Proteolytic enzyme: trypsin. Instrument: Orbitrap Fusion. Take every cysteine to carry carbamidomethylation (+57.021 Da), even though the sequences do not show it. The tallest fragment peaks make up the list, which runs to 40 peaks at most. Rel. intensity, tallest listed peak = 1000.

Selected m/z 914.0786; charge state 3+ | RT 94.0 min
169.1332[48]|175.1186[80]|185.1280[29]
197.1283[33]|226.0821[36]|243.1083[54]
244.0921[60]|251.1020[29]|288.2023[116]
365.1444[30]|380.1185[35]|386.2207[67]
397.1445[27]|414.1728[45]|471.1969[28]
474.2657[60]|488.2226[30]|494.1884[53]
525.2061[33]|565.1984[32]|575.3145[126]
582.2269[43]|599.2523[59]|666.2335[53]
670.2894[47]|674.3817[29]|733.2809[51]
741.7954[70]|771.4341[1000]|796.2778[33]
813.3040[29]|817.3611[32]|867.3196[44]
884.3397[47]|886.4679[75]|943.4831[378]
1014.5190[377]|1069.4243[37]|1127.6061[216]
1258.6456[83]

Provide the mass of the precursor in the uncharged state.
2739.214 Da. Working: subtract the proton mass 1.00728 from the m/z, then multiply by 3.

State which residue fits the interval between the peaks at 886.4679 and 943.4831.
The residue mass of glycine (G) is 57.0215, which matches the gap of 57.0152.

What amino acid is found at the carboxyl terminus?
Arginine, written R.

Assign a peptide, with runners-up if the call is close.
YSNEGDFAGQGNNQMLAGDPVTGEIR
Confidence: 0.99
Other candidates: none found

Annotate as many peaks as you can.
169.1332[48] internal-PV-CO|175.1186[80] y1|185.1280[29] internal-LA
197.1283[33] internal-PV|226.0821[36] internal-NE-H2O|243.1083[54] internal-NQ
244.0921[60] internal-NE|251.1020[29] b2|288.2023[116] y2
365.1444[30] b3|380.1185[35] unknown|386.2207[67] y7++
397.1445[27] unknown|414.1728[45] internal-QGNN|471.1969[28] unknown
474.2657[60] y4|488.2226[30] unknown|494.1884[53] b4
525.2061[33] unknown|565.1984[32] unknown|575.3145[126] y5
582.2269[43] unknown|599.2523[59] unknown|666.2335[53] b6
670.2894[47] unknown|674.3817[29] y6|733.2809[51] unknown
741.7954[70] unknown|771.4341[1000] y7|796.2778[33] b7-NH3
813.3040[29] b7|817.3611[32] unknown|867.3196[44] b8-NH3
884.3397[47] b8|886.4679[75] y8|943.4831[378] y9
1014.5190[377] y10|1069.4243[37] b10|1127.6061[216] y11
1258.6456[83] y12

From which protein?
Twin-arginine translocation pathway signal sequence domain protein (SPO1860, Q5LSA8, Ruegeria pomeroyi), residues 540 to 565.

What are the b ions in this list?
b2, b3, b4, b6, b7, b8 and b10.

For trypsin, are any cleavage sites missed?
No.